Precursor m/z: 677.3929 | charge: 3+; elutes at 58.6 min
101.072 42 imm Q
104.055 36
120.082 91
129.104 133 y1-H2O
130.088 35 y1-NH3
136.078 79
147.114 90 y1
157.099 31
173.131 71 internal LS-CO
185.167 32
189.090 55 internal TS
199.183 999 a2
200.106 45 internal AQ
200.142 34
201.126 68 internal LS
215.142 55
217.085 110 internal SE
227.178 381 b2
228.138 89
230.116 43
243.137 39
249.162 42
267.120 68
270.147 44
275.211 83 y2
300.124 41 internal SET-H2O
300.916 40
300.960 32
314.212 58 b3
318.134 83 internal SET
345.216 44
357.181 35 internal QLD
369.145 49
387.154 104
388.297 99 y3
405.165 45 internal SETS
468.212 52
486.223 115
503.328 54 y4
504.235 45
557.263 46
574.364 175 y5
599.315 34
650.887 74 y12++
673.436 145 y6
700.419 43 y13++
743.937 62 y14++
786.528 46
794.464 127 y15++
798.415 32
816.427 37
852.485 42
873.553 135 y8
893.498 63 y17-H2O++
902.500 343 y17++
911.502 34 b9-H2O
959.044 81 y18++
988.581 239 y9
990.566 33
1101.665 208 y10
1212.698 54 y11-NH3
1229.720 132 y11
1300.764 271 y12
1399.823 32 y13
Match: ILSETSVAQLDSLVADIKK 99%
Mods: none | Elemental formula: C89H156N22O31 | Calculated monoisotopic mass: 2029.1307 Da | Bonds covered: 17 of 18 | Source protein: Hydrolase (KII88_04480, A0AB35FYV2) | Location: 56-74 | Order not shown by the fragments: S12-L13

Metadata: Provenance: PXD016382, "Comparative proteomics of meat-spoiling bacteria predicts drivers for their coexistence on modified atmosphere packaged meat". The sample: material: bacterial cells; medium: meat simulation medium; time: exponential growth phase. Enzyme used for proteolysis: trypsin. Acquired on Q Exactive HF-X with HCD.